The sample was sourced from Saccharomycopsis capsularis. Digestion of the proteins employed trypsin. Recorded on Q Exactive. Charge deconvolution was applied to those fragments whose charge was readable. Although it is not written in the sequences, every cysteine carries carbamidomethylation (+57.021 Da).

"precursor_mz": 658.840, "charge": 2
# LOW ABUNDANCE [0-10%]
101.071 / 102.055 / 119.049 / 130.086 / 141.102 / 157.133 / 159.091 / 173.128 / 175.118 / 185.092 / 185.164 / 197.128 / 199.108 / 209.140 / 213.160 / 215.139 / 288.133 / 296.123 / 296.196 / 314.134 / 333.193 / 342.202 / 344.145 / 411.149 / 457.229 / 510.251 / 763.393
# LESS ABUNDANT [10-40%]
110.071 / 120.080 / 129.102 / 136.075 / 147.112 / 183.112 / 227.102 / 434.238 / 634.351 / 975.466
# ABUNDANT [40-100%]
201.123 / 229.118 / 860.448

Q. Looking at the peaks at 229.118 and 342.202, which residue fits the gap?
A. Peak-to-peak difference 113.084; matches leucine or isoleucine (L/I), residue mass 113.084.

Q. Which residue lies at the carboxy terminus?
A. Lysine, written K.

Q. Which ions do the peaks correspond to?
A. y7 860.448; b2 229.118; a2 201.123; y3 434.238; y1 147.112; y1-H2O 129.102; y8 975.466; y5 634.351; int. PQ(+0.98) 227.102; y2 333.193; y1-NH3 130.086; imm(W) 159.091; int. DID 344.145; int. PQ(+0.98)-CO 199.108; b4 457.229; int. PQ(+0.98)S 314.134; int. TW 288.133; int. PQ(+0.98)S-H2O 296.123; int. IT 215.139; y6 763.393; b3 342.202; int. IT-H2O 197.128

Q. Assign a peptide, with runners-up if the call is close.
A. LDIDPQ(+0.98)SITWK 0.99

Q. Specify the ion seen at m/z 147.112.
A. m/z 147.112 represents y1, namely the last residue (K), charge 1+.

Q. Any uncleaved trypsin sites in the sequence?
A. Count: 0.